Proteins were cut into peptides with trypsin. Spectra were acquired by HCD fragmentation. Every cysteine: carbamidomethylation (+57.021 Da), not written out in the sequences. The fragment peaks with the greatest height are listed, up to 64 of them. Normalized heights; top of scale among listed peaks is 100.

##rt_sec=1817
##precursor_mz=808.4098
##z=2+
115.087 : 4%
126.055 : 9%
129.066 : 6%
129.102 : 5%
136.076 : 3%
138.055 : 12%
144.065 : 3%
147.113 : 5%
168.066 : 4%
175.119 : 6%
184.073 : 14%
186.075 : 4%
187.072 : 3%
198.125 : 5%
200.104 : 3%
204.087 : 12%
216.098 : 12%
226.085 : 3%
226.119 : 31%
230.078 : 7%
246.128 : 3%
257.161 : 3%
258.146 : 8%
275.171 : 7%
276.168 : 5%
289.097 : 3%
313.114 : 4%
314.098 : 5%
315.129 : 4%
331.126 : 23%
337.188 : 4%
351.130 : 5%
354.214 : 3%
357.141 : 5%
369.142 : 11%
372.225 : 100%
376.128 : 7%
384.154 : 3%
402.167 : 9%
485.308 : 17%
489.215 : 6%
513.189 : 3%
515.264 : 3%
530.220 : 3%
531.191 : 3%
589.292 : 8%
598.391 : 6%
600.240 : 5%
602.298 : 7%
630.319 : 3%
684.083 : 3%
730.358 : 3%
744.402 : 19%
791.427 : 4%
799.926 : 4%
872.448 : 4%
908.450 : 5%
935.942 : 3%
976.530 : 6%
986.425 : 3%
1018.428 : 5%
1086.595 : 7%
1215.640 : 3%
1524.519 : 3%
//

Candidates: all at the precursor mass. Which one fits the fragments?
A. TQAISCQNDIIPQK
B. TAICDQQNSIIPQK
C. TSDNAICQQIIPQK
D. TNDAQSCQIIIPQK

Choice D, TNDAQSCQIIIPQK. Matching the b and y ions to the spectrum gives 6 for A, 6 for B, 6 for C and 10 for D.

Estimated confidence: high
Annotation:
- y1, 147.113
- y2, 275.171
- y3, 372.225
- y4, 485.308
- y5, 598.391
- y9, 1086.595
- b2, 216.098
- b3, 331.126
- b5, 530.220
- b9, 1018.428
- y1-H2O, 129.102
- y2-H2O, 257.161
- y2-NH3, 258.146
- y3-H2O, 354.214
- b3-H2O, 313.114
- b3-NH3, 314.098
- b4-H2O, 384.154
- internal DA, 187.072
- internal PQ-CO, 198.125
- internal AQ, 200.104
- internal PQ, 226.119
- internal ND, 230.078
- internal CQ, 289.097
- internal DAQ, 315.129
- internal QSC, 376.128
- internal SCQI, 489.215
- internal CQII, 515.264